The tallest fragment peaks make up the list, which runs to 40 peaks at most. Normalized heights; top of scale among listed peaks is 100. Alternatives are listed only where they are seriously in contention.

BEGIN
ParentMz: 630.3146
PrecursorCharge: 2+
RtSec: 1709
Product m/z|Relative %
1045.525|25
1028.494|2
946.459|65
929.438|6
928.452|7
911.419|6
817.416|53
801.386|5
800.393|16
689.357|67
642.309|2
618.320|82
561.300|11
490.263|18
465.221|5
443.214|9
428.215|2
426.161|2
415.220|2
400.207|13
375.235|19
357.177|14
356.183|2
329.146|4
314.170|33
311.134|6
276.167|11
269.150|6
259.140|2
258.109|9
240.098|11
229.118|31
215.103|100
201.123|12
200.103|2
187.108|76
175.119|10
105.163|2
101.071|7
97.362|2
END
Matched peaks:
y1: 175.119
y2: 276.167
y3: 375.235
y4: 490.263
y5: 561.300
y6: 618.320
y7: 689.357
y8: 817.416
y9: 946.459
y10: 1045.525
b2: 215.103
b3: 314.170
b4: 443.214
b6: 642.309
y2-NH3: 259.140
y8-NH3: 800.393
y8-H2O++: 400.207
y9-H2O: 928.452
y9-NH3: 929.438
y9-NH3++: 465.221
y10-NH3: 1028.494
a2: 187.108
a4: 415.220
int QA: 200.103
int VT: 201.123
int VE: 229.118
int EQ-H2O: 240.098
int EQ: 258.109
int EQA-H2O: 311.134
int EQA: 329.146
int VEQ: 357.177
int VEQA: 428.215
immonium Q: 101.071
Suggested sequence: DVVEQAGADVTR (0.99)
Modified residues: none
Chemical formula: C51H86N16O21
Monoisotopic mass: 1258.6153 Da
Intensity explained: 97%

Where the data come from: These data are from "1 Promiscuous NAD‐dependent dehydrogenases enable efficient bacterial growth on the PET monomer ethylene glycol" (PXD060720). The sample was taken from Paracoccus denitrificans SD1. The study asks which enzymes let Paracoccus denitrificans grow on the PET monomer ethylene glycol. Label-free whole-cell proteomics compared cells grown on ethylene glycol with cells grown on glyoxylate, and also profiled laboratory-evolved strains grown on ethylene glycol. Sample conditions: material: cells. Digestion enzyme: trypsin. Measured on Orbitrap Exploris 480 (HCD).